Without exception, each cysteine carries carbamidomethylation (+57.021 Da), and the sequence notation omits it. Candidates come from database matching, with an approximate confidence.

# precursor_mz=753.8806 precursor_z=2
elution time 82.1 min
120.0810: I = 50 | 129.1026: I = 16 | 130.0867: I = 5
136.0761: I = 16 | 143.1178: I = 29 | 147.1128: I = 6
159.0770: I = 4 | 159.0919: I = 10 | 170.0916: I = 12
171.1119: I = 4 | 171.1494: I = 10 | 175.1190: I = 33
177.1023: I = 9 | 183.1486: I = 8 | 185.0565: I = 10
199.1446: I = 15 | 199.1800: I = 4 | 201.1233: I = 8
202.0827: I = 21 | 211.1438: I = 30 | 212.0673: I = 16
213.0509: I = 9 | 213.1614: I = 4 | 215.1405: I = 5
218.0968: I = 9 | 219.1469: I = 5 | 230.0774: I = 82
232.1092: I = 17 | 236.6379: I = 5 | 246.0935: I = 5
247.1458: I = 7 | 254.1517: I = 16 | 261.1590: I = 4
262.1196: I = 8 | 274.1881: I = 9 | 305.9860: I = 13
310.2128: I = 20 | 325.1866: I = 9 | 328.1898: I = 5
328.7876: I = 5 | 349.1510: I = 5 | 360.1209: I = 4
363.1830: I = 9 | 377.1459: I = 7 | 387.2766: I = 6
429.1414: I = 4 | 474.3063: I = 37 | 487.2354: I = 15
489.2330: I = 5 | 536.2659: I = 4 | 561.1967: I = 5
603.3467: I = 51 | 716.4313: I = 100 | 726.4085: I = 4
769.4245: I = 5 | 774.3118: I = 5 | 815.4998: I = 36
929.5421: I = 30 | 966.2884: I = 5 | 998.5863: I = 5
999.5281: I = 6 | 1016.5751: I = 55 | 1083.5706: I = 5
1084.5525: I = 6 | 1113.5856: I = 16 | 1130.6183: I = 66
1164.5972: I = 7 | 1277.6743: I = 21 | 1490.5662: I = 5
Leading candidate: DNFNSNVIESIVR
Estimated confidence: 99%
Modified residues: none; Molecular formula: C64H103N19O23; Bonds covered: 11 of 12; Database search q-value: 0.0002; Protein match: tRNA(Ile)-lysidine synthase (tilS, Q181G3); Residues the ladder does not order: D1-N2
Fragment annotation:
- imm F, 120.0810
- y1, 175.1190
- internal-SI, 201.1233
- a2, 202.0827
- b2-H2O, 212.0673
- b2-NH3, 213.0509
- internal-VI, 213.1614
- b2, 230.0774
- internal-NF, 262.1196
- y2, 274.1881
- a3, 349.1510
- b3-NH3, 360.1209
- b3, 377.1459
- y3, 387.2766
- y4, 474.3063
- b5-NH3, 561.1967
- y5, 603.3467
- y6, 716.4313
- b7-NH3, 774.3118
- y7, 815.4998
- y8, 929.5421
- y9, 1016.5751
- y10-NH3, 1113.5856
- y10, 1130.6183

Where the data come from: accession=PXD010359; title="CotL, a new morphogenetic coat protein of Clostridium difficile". Sample organism: Clostridioides difficile 630. Experimental condition: strain: 630; material: spores; extract: total spore proteins, urea 8 M. Proteins were cut into peptides with trypsin. Tandem mass spectra were obtained on Q Exactive HF by means of HCD fragmentation.